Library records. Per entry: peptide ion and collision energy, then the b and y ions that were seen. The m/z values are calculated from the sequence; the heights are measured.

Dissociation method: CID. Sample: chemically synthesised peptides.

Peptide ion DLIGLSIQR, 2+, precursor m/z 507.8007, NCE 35
175.119 5 y1
229.118 34 b2
303.178 8 y2
342.202 31 b3
393.745 54 y7++
399.224 18 b4
416.262 12 y3
503.294 42 y4
512.308 4 b5
599.340 9 b6
616.378 11 y5
673.399 100 y6
712.424 3 b7
786.483 30 y7
840.483 7 b8

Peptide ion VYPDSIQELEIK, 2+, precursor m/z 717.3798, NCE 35
263.139 2 b2
389.239 1 y3
586.314 100 y10++
667.846 2 y11++
675.335 1 b6
759.425 2 y6
959.541 1 y8
1045.520 2 b9
1171.620 18 y10
1174.563 1 b10

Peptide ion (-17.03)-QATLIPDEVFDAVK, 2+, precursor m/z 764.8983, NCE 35
284.124 1 b3
397.208 20 b4
510.292 35 b5
566.798 1 y10++
1019.504 100 y9
1132.589 3 y10
1382.684 3 b13

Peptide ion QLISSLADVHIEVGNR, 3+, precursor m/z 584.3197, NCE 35
242.150 4 b2
346.183 3 y3
355.234 4 b3
412.722 15 y7++
442.266 1 b4
445.252 4 y4
462.257 90 y8++
519.770 22 y9++
555.289 56 y10++
574.294 16 y5
611.831 31 y11++
655.347 26 y12++
687.378 9 y6
698.863 100 y13++
755.405 68 y14++
811.947 16 y15++
824.437 3 y7
828.446 4 b8

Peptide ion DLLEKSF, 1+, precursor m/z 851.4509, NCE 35
342.202 25 b3
381.213 30 y3
471.245 72 b4
510.256 18 y4
599.340 22 b5
623.340 10 y5
686.372 100 b6
736.424 31 y6

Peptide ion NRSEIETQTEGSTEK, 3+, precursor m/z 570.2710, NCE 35
365.180 18 b6++
376.177 12 y7++
377.203 12 y3
415.704 47 b7++
440.206 12 y8++
464.235 12 y4
479.733 35 b8++
487.226 18 b4
490.730 41 y9++
521.257 100 y5
530.257 71 b9++
555.251 12 y10++
594.778 59 b10++
600.310 29 b5
623.289 12 b11++
650.299 59 y6
666.805 12 b12++
717.329 12 b13++
719.831 18 y13++
729.353 59 b6
751.347 71 y7
781.850 18 b14++
830.400 12 b7
879.405 12 y8
958.459 12 b8
980.453 6 y9

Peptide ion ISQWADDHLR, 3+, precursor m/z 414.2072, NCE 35
201.123 8 b2
270.648 8 y4++
288.203 1 y2
328.162 2 y5++
363.680 6 y6++
425.262 1 y3
456.720 16 y7++
520.749 40 y8++
564.265 100 y9++
655.316 2 y5
726.353 2 y6
912.432 1 y7

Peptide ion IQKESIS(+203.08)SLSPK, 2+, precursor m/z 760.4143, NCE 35
242.150 20 b2
244.166 11 y2
331.198 24 y3
370.245 16 b3
499.287 28 b4
511.274 5 y8++
531.314 19 y5
538.777 98 b8++
575.796 1 y9++
586.320 8 b5
595.319 6 b9++
638.835 12 b10++
639.843 100 y10++
687.362 4 b11++
699.404 28 b6
703.872 34 y11++
821.425 40 y6
934.509 9 y7
989.515 2 b7
1021.541 33 y8
1076.547 41 b8
1150.584 63 y9
1189.631 7 b9
1276.663 10 b10
1278.679 38 y10

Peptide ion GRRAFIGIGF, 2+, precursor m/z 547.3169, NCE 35
166.086 37 y1
214.130 4 b2
223.108 53 y2
294.672 8 b5++
336.192 6 y3
351.214 17 b6++
370.231 10 b3
379.725 62 b7++
393.213 9 y4
436.267 48 b8++
441.268 7 b4
464.777 100 b9++
506.297 14 y5
518.806 66 y9++
588.336 13 b5
653.366 3 y6
701.421 6 b6
724.403 4 y7
758.442 8 b7
871.526 3 b8
880.504 14 y8
928.548 41 b9

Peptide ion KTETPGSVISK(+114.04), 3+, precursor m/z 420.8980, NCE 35
174.598 2 y2++
230.150 2 b2
231.140 26 y3++
261.156 36 y1
279.150 8 b5++
280.674 8 y4++
307.661 4 b6++
324.190 53 y5++
348.188 100 y2
351.177 7 b7++
352.701 3 y6++
359.193 5 b3
400.711 38 b8++
401.227 48 y7++
451.751 4 y8++
457.253 89 b9++
460.240 10 b4
461.272 51 y3
500.769 52 b10++
516.272 7 y9++
557.293 10 b5
560.340 5 y4
566.796 3 y10++
614.314 8 b6
647.372 9 y5
701.346 9 b7
704.394 1 y6
800.415 28 b8
801.446 10 y7

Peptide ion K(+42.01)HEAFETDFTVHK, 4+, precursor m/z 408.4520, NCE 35
147.113 9 y1
192.124 1 y3++
211.124 2 y5+++
219.111 3 b3++
242.648 9 y4++
249.466 6 y6+++
254.629 39 b4++
262.126 1 b6+++
283.148 5 y7+++
284.172 7 y2
308.172 19 b2
316.182 100 y5++
326.163 2 y8+++
328.164 24 b5++
334.151 3 b8+++
373.695 14 y6++
375.185 42 y9+++
383.240 29 y3
392.685 40 b6++
398.865 5 y10+++
424.219 56 y7++
437.214 15 b3
441.879 3 y11+++
443.209 10 b7++
484.288 26 y4
487.565 4 y12+++
488.740 89 y8++
495.565 4 b12+++
500.722 27 b8++
508.251 75 b4
562.275 62 y9++
574.256 5 b9++
597.793 2 y10++
624.780 2 b10++
631.356 15 y5
655.320 23 b5
746.383 3 y6
784.362 9 b6
847.431 2 y7
1000.437 2 b8

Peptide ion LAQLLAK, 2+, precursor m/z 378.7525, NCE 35
147.113 5 y1
185.128 37 b2
218.150 11 y2
286.692 5 y5++
313.187 10 b3
322.211 3 y6++
331.234 6 y3
426.271 4 b4
444.318 19 y4
539.355 8 b5
572.377 100 y5
610.392 5 b6
643.414 25 y6

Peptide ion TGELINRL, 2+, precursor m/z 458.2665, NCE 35
132.102 1 y1
159.076 14 b2
258.169 2 y4++
288.203 52 y2
379.232 17 y6++
392.719 41 b7++
401.203 54 b4
402.246 94 y3
407.743 4 y7++
514.287 34 b5
515.330 100 y4
628.414 60 y5
757.457 13 y6
784.431 7 b7
814.478 3 y7

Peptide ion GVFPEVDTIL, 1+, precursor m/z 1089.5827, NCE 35
530.261 3 b5
560.329 1 y5
629.329 15 b6
689.372 2 y6
744.356 10 b7
786.424 46 y7
845.404 24 b8
933.493 30 y8
958.488 100 b9